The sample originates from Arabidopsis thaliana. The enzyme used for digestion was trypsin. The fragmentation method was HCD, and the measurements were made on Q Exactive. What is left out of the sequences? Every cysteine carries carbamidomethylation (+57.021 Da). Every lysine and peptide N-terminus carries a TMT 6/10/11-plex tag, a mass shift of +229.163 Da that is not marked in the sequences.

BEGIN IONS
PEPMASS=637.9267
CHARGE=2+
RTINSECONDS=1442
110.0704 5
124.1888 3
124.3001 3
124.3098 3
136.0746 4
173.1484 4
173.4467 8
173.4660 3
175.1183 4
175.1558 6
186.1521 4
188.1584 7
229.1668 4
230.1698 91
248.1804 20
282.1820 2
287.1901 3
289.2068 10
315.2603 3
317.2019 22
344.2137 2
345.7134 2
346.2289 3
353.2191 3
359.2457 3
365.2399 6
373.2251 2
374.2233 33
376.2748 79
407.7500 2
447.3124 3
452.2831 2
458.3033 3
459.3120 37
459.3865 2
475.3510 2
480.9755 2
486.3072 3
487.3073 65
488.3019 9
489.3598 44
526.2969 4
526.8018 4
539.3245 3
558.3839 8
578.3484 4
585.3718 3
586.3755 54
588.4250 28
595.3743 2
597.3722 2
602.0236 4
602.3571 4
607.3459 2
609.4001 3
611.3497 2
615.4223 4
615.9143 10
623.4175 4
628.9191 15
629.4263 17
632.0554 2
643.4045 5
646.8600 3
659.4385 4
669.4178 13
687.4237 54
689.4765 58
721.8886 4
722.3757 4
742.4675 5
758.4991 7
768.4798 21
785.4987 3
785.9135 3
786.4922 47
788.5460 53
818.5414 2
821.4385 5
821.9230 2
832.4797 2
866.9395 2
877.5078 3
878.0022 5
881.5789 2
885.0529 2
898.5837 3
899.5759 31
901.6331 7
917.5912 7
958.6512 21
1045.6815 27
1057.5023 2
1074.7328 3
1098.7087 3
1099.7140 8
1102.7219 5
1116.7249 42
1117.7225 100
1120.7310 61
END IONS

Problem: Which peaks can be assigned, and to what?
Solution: 376.2748 is y1 +K, 489.3598 is y2 +I, 588.4250 is y3 +V, 689.4765 is y4 +T, 788.5460 is y5 +V, 901.6331 is y6 +I, 958.6512 is y7 +G, 317.2019 is b1 +S, 374.2233 is b2 +G, 487.3073 is b3 +I, 586.3755 is b4 +V, 687.4237 is b5 +T, 786.4922 is b6 +V, 899.5759 is b7 +I, 359.2457 is y1-NH3, 669.4178 is b5-H2O, 768.4798 is b6-H2O, 289.2068 is a1, 346.2289 is a2, 459.3120 is a3, 558.3839 is a4, 758.4991 is a6, 628.9191 is precursor-H2O++, 230.1698 is intact tag, 629.4263 is precursor-H2O++ isotope

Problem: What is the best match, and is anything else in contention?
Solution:
1) SGIVTVIK | 0.99

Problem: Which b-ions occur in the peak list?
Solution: b1, b2, b3, b4, b5, b6 and b7.

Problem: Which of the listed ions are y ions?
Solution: y1, y2, y3, y4, y5, y6 and y7.

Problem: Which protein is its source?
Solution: Glucose-1-phosphate adenylyltransferase small subunit, chloroplastic (APS1, P55228), residues 503 to 510; it is shared, with other genes numbering 3.